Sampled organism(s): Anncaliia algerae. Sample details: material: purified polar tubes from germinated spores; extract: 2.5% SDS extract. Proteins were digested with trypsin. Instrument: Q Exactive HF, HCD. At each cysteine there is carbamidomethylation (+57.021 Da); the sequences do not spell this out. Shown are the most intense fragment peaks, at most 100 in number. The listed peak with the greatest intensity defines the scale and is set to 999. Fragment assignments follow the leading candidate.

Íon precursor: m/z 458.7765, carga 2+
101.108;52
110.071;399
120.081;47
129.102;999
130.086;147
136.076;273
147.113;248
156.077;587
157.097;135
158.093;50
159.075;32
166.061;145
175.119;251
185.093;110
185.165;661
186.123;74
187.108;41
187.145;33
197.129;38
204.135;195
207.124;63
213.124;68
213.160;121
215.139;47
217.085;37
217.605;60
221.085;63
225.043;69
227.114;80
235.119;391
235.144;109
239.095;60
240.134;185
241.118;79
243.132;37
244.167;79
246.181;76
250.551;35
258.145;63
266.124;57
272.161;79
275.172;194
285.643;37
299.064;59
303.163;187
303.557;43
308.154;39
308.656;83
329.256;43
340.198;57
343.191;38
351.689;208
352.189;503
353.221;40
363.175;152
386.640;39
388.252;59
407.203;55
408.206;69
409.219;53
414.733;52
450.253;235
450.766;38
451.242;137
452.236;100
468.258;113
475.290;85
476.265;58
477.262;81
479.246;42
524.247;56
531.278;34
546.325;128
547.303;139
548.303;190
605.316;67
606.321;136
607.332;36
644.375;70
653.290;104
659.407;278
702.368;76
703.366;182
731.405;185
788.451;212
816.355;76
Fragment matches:
ion	m/z
a1	101.108
y1-H2O	129.102
y1-NH3	130.086
y1	147.113
y2-H2O	186.123
y2-NH3	187.108
y2	204.135
b4-NH3++	213.124
b2-H2O	240.134
b2-NH3	241.118
b2	258.145
y3	275.172
b3-H2O	353.221
y4	388.252
y5	475.290
y6	546.325
y7	659.407
y8	788.451
Best match: KELASLAGK (99%)
Mods: none | Formula: C40H73N11O13 | Monoisotopic mass: 915.5389 Da | Bond coverage: 8 of 8 | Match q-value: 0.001 | From protein: Ribosomal protein eL8/eL30/eS12/Gadd45 domain-containing protein (H312_00590, A0A059F4B9) | Residues: 76-84 | Order not fixed by the main ion series: none